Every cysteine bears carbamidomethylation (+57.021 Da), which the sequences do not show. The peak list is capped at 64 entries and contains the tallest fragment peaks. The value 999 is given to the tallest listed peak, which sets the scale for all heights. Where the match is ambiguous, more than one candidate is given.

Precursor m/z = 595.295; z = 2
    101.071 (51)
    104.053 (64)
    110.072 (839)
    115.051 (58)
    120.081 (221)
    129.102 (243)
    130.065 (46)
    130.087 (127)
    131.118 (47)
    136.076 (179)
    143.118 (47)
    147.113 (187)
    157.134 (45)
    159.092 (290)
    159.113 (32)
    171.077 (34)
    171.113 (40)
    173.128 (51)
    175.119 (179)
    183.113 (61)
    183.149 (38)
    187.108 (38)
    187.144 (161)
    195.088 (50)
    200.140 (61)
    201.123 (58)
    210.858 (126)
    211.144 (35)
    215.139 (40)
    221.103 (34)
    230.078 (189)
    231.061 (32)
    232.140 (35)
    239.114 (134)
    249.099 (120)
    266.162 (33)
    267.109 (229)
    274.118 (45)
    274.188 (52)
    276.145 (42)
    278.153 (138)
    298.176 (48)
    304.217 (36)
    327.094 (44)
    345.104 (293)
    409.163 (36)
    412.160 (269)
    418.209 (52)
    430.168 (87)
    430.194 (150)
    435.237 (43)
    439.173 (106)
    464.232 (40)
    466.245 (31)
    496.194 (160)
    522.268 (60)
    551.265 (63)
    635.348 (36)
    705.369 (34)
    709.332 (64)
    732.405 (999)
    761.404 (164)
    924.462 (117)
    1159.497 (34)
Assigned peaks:
175.12	y1
435.24	y3
522.27	y4
635.35	y5
732.41	y6
115.05	b2
230.08	b3
345.10	b4
418.21	y3-NH3
327.09	b4-H2O
298.18	internal PLS
136.08	immonium Y
Leading candidate: GGDDIPLSPYR
Probability: 99%
Other possibilities: none
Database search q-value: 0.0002
Organism: Homo sapiens
Residues whose order the peaks leave open: P9-Y10

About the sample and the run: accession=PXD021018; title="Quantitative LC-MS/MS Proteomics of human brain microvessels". The origin of the sample is Homo sapiens. Sample conditions: material: brain microvessels; extract: tryptic peptides (FASP). Digested with trypsin. MS instrument: Q Exactive HF | fragmentation: HCD.